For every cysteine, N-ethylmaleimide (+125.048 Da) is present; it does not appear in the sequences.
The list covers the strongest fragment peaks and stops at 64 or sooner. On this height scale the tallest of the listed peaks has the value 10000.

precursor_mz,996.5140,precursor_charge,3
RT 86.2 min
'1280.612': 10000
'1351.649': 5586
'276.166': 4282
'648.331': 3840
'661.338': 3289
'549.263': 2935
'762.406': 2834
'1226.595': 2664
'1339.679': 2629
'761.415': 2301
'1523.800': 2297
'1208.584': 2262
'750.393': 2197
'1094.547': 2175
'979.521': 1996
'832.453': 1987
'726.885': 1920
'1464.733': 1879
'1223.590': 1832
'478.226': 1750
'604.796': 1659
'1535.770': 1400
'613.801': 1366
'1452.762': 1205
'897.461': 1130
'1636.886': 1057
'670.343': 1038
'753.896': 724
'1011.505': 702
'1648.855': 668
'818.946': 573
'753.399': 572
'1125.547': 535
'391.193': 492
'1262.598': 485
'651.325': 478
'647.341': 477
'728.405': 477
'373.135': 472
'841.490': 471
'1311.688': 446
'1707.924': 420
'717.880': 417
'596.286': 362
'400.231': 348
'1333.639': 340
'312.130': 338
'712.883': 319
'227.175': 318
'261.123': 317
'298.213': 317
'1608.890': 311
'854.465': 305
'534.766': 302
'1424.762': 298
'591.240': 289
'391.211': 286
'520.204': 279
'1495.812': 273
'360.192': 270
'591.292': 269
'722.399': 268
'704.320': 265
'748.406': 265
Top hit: RFSPYVFNGGTILAIAGEDFAIVASDTR, probability 99%
Mods: none
Formula: C136H207N35O41
Theoretical neutral mass: 2986.5189 Da
Error: +0.4 ppm
Matched intensity: 95%
Bond coverage: 23 of 27
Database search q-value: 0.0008
Precursor neutral mass: 2986.520 Da
Order not shown by the fragments: R1-S3, P4-Y5, T27-R28
Peak labels: 227.18 is internal IL; 261.12 is internal PY; 276.17 is y2; 298.21 is internal ILA; 360.19 is internal PYV; 373.14 is internal AGED; 391.19 is y3; 391.21 is b3; 478.23 is y4; 534.77 is b9^2; 549.26 is y5; 604.80 is b11-H2O^2; 613.80 is b11^2; 648.33 is y6; 651.33 is b5; 661.34 is b12-H2O^2; 670.34 is b12^2; 717.88 is b13-H2O^2; 722.40 is a6; 726.89 is b13^2; 750.39 is b6; 753.40 is b14-H2O^2; 753.90 is b14-NH3^2; 761.42 is y7; 762.41 is b14^2; 818.95 is b15^2; 832.45 is y8; 854.47 is b16^2; 897.46 is b7; 979.52 is y9; 1011.51 is b8; 1094.55 is y10; 1125.55 is b10; 1208.58 is b11-H2O; 1223.59 is y11; 1226.60 is b11; 1262.60 is y12-H2O; 1280.61 is y12; 1311.69 is a12; 1333.64 is y13-H2O; 1339.68 is b12; 1351.65 is y13; 1424.76 is a13; 1452.76 is b13; 1464.73 is y14; 1495.81 is a14; 1523.80 is b14; 1535.77 is y15; 1608.89 is a15; 1636.89 is b15; 1648.86 is y16; 1707.92 is b16

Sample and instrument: Protein cleavage by trypsin. Measured on Q Exactive HF (HCD).